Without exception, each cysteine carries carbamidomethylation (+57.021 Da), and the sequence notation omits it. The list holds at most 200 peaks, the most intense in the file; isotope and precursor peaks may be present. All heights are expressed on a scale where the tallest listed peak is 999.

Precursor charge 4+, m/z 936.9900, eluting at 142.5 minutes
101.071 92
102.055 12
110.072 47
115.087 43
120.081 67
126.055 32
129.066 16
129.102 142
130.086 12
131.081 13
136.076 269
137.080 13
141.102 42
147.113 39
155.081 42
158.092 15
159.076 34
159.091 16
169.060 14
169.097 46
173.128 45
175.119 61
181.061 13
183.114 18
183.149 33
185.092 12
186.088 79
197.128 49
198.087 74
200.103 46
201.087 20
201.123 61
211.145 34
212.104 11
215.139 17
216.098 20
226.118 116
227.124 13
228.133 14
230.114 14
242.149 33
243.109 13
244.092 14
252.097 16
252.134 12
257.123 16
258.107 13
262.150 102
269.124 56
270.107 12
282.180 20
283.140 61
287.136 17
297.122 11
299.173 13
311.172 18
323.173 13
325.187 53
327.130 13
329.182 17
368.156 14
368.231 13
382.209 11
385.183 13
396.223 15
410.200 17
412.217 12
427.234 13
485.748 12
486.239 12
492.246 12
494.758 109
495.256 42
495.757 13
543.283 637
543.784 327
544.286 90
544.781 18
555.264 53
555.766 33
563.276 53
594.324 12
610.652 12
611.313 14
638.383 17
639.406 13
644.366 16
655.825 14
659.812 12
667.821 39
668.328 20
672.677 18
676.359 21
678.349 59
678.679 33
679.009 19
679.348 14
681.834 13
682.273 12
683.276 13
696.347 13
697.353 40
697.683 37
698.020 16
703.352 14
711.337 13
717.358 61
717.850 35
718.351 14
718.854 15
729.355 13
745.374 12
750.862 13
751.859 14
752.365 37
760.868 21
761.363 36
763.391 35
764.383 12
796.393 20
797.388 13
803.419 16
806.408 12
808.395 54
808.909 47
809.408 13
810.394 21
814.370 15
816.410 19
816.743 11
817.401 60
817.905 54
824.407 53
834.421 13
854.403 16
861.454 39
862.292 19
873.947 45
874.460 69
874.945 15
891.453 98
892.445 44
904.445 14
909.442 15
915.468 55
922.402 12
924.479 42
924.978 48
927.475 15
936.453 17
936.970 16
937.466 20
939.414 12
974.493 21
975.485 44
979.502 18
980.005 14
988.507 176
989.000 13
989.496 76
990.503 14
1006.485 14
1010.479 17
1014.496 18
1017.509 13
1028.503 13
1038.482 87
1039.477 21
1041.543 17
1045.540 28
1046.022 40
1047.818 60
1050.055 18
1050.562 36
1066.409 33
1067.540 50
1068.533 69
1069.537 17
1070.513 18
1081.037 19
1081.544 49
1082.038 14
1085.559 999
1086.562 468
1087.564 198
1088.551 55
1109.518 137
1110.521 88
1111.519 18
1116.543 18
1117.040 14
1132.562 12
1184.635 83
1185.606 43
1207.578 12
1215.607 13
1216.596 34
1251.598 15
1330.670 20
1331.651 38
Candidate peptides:
- AETEHNKEVAPQVSLLTQGGAAQSLVPPGASLATESR at M+1 | high, 85%
Explained intensity: 73% | Protein: A-kinase anchor protein 13 (AKAP13, Q12802) | Position in protein: 993-1029 | Observed mass: 3743.931 Da (M+1 peak) | Residues the ladder does not order: A1-E2, E4-N6, K7-E8, P11-Q12, Q18-G19, A22-S24, T34-E35
Explained peaks: 101.071 [Imm-Q], 102.055 [Imm-E], 110.072 [Imm-H], 129.066 [internal GA], 131.081 [internal AS-CO], 141.102 [internal AP-CO], 155.081 [internal PG], 158.092 [y1-NH3], 159.076 [internal AS], 169.097 [internal AP], 173.128 [internal SL-CO], 175.119 [y1], 183.114 [internal SL-H2O], 186.088 [internal QG], 197.128 [internal VP], 198.087 [internal QS-H2O], 200.103 [internal AQ], 201.087 [b2], 201.123 [internal SL], 212.104 [internal TQ-H2O], 215.139 [internal LT], 216.098 [internal QS], 226.118 [internal PQ], 227.124 [internal PQ M+1], 228.133 [internal QV], 230.114 [internal TQ], 243.109 [internal QGG], 252.134 [internal PPG], 257.123 [internal GGAA], 262.150 [y2], 269.124 [internal TQG-H2O], 287.136 [internal TQG], 311.172 [internal QSL-H2O], 323.173 [internal PPGA], 325.187 [internal PQV], 329.182 [internal QSL], 368.156 [internal TEH], 396.223 [internal VAPQ], 410.200 [internal PPGAS], 412.217 [internal PQVS], 485.748 [y10-H2O²⁺], 486.239 [y10-NH3²⁺], 492.246 [y4], 494.758 [y10²⁺], 495.256 [y10²⁺ M+1], 495.757 [y10²⁺ M+2], 543.283 [y11²⁺], 543.784 [y11²⁺ M+1], 544.286 [y11²⁺ M+2], 555.264 [b10²⁺], 555.766 [b10²⁺ M+1], 563.276 [y5], 638.383 [internal PQVSLL], 667.821 [b12²⁺], 668.328 [b12²⁺ M+1], 676.359 [y6], 678.349 [b19³⁺], 678.679 [b19³⁺ M+1], 679.009 [b19³⁺ M+2], 679.348 [b19³⁺ M+3], 682.273 [b6], 683.276 [b6 M+1], 697.353 [b20³⁺], 697.683 [b20³⁺ M+1], 698.020 [b20³⁺ M+2], 717.358 [b13²⁺], 745.374 [y7-H2O], 751.859 [b14-H2O²⁺], 752.365 [b14-NH3²⁺], 760.868 [b14²⁺], 761.363 [b14²⁺ M+1], 763.391 [y7], 808.395 [b15-H2O²⁺], 808.909 [b15-NH3²⁺], 809.408 [b15-NH3²⁺ M+1], 816.410 [b24³⁺], 816.743 [b24³⁺ M+1], 817.401 [b15²⁺], 817.905 [b15²⁺ M+1], 834.421 [y8], 861.454 [y34⁴⁺], 873.947 [b16²⁺], 891.453 [y9], 915.468 [b17-H2O²⁺], 922.402 [b8-NH3], 924.479 [b17²⁺], 924.978 [b17²⁺ M+1], 939.414 [b8], 979.502 [b18-H2O²⁺], 980.005 [b18-H2O²⁺ M+1], 988.507 [y10], 1038.482 [b9], 1039.477 [b9 M+1], 1045.540 [b20²⁺], 1067.540 [y11-H2O], 1068.533 [y11-NH3], 1069.537 [y11-NH3 M+1], 1081.037 [b21²⁺], 1081.544 [b21²⁺ M+1], 1082.038 [b21²⁺ M+2], 1085.559 [y11], 1086.562 [y11 M+1], 1087.564 [y11 M+2], 1109.518 [b10], 1110.521 [b10 M+1], 1111.519 [b10 M+2], 1184.635 [y12], 1215.607 [b24-NH3²⁺]

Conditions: The sample was taken from Homo sapiens. Recorded for this sample: material: peripheral blood mononuclear cells; treatment: inflammatory stimulation; extract: cytoplasmic protein fraction; method: Q Exactive, shotgun LC-MS/MS. Peptides were produced with trypsin as the protease. Peptides were fragmented with HCD.